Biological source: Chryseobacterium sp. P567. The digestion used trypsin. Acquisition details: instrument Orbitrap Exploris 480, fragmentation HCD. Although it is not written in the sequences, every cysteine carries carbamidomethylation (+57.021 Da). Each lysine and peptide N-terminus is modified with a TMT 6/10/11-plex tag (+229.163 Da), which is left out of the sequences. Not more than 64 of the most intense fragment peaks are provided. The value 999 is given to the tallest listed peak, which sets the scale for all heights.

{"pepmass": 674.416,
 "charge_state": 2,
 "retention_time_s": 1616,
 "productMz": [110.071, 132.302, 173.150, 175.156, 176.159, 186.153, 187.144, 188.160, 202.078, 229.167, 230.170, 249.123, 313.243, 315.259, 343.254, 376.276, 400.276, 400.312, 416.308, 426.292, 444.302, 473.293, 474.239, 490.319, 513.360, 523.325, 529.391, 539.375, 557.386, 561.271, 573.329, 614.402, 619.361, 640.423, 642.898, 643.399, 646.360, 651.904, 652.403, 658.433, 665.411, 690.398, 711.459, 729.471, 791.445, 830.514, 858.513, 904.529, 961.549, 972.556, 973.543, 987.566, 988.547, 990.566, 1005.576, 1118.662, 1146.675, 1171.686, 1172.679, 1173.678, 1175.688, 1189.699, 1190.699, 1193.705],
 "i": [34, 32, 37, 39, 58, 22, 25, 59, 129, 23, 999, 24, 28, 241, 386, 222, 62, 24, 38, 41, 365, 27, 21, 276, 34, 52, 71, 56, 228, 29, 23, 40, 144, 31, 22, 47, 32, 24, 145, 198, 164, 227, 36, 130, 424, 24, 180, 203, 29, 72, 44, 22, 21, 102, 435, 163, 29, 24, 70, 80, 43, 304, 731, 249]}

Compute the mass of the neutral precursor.
1346.817 Da, obtained as 2 × (m/z − 1.00728).

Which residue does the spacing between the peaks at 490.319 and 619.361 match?
Peak-to-peak difference 129.042; matches glutamate (E), residue mass 129.043.

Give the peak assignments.
376.28: y1 +K
490.32: y2 +N
619.36: y3 +E
690.40: y4 +A
791.45: y5 +T
904.53: y6 +I
1005.58: y7 +T
343.25: b1 +L
444.30: b2 +T
557.39: b3 +I
658.43: b4 +T
729.47: b5 +A
858.51: b6 +E
972.56: b7 +N
473.29: y2-NH3
987.57: y7-H2O
988.55: y7-NH3
426.29: b2-H2O
539.38: b3-H2O
640.42: b4-H2O
711.46: b5-H2O
315.26: a1
416.31: a2
529.39: a3
830.51: a6
665.41: prec-H2O++
230.17: tag ion

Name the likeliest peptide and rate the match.
LTITAENK (confident)

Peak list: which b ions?
b1, b2, b3, b4, b5, b6 and b7.

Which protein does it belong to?
Trigger factor (EU348_05580, A0A411DK03, Chryseobacterium indologenes), residues 187 to 194.